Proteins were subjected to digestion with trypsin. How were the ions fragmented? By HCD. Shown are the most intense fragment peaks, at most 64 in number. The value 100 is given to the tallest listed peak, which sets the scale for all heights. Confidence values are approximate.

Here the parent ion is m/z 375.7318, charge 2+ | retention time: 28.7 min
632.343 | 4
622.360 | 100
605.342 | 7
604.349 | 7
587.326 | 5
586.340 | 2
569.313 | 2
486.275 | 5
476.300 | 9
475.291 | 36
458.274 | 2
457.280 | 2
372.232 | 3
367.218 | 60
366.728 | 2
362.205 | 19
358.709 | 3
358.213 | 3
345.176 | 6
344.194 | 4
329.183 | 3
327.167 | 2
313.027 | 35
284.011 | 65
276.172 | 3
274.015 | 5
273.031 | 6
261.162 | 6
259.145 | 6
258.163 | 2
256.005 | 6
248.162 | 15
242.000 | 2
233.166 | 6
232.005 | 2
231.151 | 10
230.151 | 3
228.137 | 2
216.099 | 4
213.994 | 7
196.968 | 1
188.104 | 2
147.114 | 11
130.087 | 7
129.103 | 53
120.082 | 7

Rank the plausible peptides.
KFLNTK (99%)

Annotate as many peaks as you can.
120.082 = imm. F, 129.103 = y1-H2O, 130.087 = y1-NH3, 147.114 = y1, 188.104 = internal-NT-CO, 216.099 = internal-NT, 228.137 = internal-LN, 230.151 = y2-H2O, 233.166 = internal-FL-CO, 248.162 = y2, 258.163 = b2-H2O, 259.145 = b2-NH3, 261.162 = internal-FL, 276.172 = b2, 329.183 = internal-LNT, 344.194 = y3-H2O, 345.176 = y3-NH3, 362.205 = y3, 366.728 = precursor-H2O++, 367.218 = precursor-NH3++, 372.232 = b3-NH3, 457.280 = y4-H2O, 475.291 = y4, 486.275 = b4-NH3, 586.340 = b5-H2O, 587.326 = b5-NH3, 604.349 = b5, 622.360 = y5

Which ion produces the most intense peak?
m/z 622.360, ion y5, the last 5 residues (FLNTK), charge 1+.

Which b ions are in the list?
b2 and b5.

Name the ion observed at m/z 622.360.
What appears at m/z 622.360 is y5, namely the last 5 residues (FLNTK), charge 1+.